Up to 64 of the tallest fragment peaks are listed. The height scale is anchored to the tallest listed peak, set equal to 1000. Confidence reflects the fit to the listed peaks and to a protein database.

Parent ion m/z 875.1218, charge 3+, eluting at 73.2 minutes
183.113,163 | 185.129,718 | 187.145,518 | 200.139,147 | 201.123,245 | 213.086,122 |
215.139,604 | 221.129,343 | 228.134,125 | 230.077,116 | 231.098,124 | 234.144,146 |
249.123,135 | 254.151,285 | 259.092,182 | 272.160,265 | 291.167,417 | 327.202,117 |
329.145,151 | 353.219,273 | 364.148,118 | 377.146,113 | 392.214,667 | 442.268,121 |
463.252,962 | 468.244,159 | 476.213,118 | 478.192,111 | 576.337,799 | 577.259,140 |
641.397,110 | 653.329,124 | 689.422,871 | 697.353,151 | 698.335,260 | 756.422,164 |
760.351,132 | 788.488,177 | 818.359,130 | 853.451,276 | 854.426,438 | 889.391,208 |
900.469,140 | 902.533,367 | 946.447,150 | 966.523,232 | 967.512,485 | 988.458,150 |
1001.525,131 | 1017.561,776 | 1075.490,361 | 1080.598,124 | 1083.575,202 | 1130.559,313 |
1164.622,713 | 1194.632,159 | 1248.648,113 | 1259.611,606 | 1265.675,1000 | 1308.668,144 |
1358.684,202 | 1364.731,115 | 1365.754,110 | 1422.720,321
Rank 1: AISVAKADGSTEEVTFDNVIIATGSK
How sure: secure
PTMs: none
Formula: C113H187N29O42
Calculated mass: 2622.3388 Da
Precursor mass error: +1.8 ppm
Intensity explained: 71%
Bond coverage: 20 of 25
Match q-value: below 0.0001
Precursor neutral mass: 2622.344 Da
Order not fixed by the main ion series: A1-I2, V4-A5, K6-A7, G9-S10, S25-K26
Fragment annotation:
183.113,163 = int(IS-H2O) | 185.129,718 = b2 | 187.145,518 = n/a | 200.139,147 = int(AK) | 201.123,245 = int(IS) | 213.086,122 = int(TE-H2O) |
215.139,604 = n/a | 221.129,343 = int(TF-CO) | 228.134,125 = n/a | 230.077,116 = int(DN) | 231.098,124 = int(TE) | 234.144,146 = y2 |
249.123,135 = int(TF) | 254.151,285 = b3-H2O | 259.092,182 = int(EE) | 272.160,265 = b3 | 291.167,417 = y3 | 327.202,117 = int(NVI) |
329.145,151 = int(DNV) | 353.219,273 = b4-H2O | 364.148,118 = int(TFD) | 377.146,113 = int(FDN) | 392.214,667 = y4 | 442.268,121 = b5 |
463.252,962 = y5 | 468.244,159 = n/a | 476.213,118 = int(FDNV) | 478.192,111 = int(TFDN) | 576.337,799 = y6 | 577.259,140 = n/a |
641.397,110 = b7 | 653.329,124 = n/a | 689.422,871 = y7 | 697.353,151 = n/a | 698.335,260 = n/a | 756.422,164 = b8 |
760.351,132 = n/a | 788.488,177 = y8 | 818.359,130 = n/a | 853.451,276 = y16-H2O++ | 854.426,438 = n/a | 889.391,208 = n/a |
900.469,140 = b10 | 902.533,367 = y9 | 946.447,150 = n/a | 966.523,232 = n/a | 967.512,485 = n/a | 988.458,150 = n/a |
1001.525,131 = b11 | 1017.561,776 = y10 | 1075.490,361 = n/a | 1080.598,124 = n/a | 1083.575,202 = n/a | 1130.559,313 = b12 |
1164.622,713 = y11 | 1194.632,159 = n/a | 1248.648,113 = y12-NH3 | 1259.611,606 = b13 | 1265.675,1000 = y12 | 1308.668,144 = n/a |
1358.684,202 = b14 | 1364.731,115 = y13 | 1365.754,110 = n/a | 1422.720,321 = n/a

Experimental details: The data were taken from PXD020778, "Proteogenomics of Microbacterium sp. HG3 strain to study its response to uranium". The sample originates from Microbacterium sp. Sample conditions: strain: HG3. Digestion was done with trypsin. MS instrument: Q Exactive HF.